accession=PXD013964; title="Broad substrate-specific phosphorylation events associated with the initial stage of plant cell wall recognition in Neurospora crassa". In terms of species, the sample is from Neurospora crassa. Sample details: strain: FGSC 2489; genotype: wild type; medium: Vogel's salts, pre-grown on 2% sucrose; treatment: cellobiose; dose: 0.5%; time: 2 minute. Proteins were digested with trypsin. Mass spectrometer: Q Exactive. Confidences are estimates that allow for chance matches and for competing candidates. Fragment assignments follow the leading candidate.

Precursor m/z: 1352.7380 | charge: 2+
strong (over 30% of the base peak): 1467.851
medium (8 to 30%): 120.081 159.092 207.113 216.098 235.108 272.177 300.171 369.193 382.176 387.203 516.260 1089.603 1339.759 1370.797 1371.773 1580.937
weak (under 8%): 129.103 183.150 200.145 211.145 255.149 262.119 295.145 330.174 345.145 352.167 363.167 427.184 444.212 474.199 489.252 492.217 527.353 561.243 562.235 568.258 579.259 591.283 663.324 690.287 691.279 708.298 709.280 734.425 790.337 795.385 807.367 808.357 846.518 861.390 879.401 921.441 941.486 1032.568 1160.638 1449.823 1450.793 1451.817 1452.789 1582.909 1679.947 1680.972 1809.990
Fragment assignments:
y5: 527.35
y7: 846.52
y9: 1089.60
y12: 1370.80
y13: 1467.85
y13 2+: 734.43
y14: 1580.94
b2: 300.17
b3: 387.20
b6: 795.39
y1-H2O: 129.10
b3-H2O: 369.19
b4-H2O: 516.26
b5-H2O: 663.32
b7-NH3: 879.40
a2: 272.18
int(LP-CO): 183.15
int(SF-CO): 207.11
int(LP): 211.15
int(NT): 216.10
int(SF): 235.11
int(FN): 262.12
int(FF): 295.15
int(FNT): 363.17
int(SFF): 382.18
int(NTEV): 444.21
Imm-F: 120.08
Imm-W: 159.09
First choice: WLSFFNTEVLPPLAGWYRPLLGK - very likely, 90%
Mods: none; Theoretical neutral mass: 2703.4577 Da; Explained intensity: 69%; Source protein: Elongation factor 1-gamma (NCU03826, Q7S7R7); Position in protein: 96-118; Precursor neutral mass: 2703.461 Da; Order taken from the database: W1-L2, F4-N6, T7-V9, P12-A14, G15-W16, Y17-R18, P19-K23